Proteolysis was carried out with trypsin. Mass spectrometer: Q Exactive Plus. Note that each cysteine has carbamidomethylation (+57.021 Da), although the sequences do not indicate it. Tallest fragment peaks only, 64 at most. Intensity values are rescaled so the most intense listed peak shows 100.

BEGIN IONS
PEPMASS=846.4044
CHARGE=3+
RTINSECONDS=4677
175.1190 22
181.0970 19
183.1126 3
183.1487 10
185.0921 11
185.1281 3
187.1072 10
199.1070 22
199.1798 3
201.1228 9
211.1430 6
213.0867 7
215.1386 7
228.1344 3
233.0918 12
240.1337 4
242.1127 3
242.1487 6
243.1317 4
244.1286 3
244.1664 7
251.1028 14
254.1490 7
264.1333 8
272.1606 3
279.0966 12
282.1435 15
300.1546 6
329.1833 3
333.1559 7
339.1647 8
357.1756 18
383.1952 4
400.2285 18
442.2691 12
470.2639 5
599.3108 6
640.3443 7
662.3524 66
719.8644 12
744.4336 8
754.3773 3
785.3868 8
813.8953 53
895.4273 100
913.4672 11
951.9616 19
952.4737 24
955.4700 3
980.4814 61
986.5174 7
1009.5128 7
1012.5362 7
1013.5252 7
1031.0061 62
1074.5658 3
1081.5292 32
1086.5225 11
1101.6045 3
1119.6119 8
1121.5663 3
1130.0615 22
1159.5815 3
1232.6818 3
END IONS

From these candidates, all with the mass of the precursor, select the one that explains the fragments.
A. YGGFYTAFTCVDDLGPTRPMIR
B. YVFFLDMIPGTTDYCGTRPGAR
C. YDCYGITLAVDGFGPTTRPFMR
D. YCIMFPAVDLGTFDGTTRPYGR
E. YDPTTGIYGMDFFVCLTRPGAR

E, which is YDPTTGIYGMDFFVCLTRPGAR.

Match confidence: almost certain, 99%
Peak annotations: 895.43 y15^2, 662.35 y11^2, 1031.01 y18^2, 980.48 y17^2, 813.90 y14^2, 1081.53 y19^2, 1130.06 y20^2, 199.11 int. PT, 175.12 y1, 181.10 int. PT-H2O, 951.96 y16^2, 357.18 int. PTTG, 400.23 y4, 282.14 int. PTT-H2O, 251.10 a2, 279.10 b2, 719.86 y12^2, 913.47 y8-NH3, 185.09 int. DP-CO, 785.39 y13^2, 254.15 int. TGI-H2O, 1012.54 y9-NH3, 213.09 int. DP, 215.14 int. LT, 300.15 int. PTT, 470.26 int. PTTGI, 272.16 int. TGI